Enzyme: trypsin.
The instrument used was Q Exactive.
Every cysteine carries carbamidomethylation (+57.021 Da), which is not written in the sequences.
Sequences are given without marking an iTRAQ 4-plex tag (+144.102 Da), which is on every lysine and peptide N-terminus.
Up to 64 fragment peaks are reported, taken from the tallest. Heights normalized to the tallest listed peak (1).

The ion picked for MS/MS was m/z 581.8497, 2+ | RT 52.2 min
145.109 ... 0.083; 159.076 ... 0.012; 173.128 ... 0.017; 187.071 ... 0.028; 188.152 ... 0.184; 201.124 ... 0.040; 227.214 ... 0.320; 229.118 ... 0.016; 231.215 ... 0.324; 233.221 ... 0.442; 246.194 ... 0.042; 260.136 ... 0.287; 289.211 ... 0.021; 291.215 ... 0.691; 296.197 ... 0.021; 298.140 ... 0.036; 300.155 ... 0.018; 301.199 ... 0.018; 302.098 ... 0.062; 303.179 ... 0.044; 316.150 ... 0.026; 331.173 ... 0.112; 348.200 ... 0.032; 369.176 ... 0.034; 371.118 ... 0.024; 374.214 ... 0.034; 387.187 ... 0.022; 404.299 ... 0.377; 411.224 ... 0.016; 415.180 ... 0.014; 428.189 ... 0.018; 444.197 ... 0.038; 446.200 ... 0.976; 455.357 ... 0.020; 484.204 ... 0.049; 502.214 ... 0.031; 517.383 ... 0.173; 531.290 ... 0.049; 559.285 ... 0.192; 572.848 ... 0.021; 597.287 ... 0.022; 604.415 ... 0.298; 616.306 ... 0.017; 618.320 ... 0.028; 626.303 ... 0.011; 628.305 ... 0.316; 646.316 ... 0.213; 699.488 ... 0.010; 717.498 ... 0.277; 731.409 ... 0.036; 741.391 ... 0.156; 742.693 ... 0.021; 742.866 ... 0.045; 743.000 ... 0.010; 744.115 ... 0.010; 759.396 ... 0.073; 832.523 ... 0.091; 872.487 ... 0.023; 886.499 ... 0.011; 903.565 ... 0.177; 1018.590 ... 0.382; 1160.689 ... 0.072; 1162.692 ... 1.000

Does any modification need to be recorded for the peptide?
The answer is no.

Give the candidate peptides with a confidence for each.
1. DADLSLIK, probability 99%

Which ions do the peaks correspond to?
whole tag (145.109) | int(AD-CO) (159.076) | int(LS-CO) (173.128) | int(AD) (187.071) | int(LS) (201.124) | int(DL) (229.118) | b1 (260.136) | y1 (291.215) | int(DLS-H2O) (298.140) | int(ADL) (300.155) | a2 (303.179) | int(DLS) (316.150) | b2 (331.173) | int(ADLS) (387.187) | y2 (404.299) | b3-H2O (428.189) | b3 (446.200) | y3 (517.383) | a4 (531.290) | b4 (559.285) | parent-H2O(2+) (572.848) | y4 (604.415) | a5 (618.320) | b5-H2O (628.305) | b5 (646.316) | y5-H2O (699.488) | y5 (717.498) | a6 (731.409) | b6-H2O (741.391) | b6 (759.396) | y6 (832.523) | b7 (872.487) | y7 (903.565) | parent (1162.692)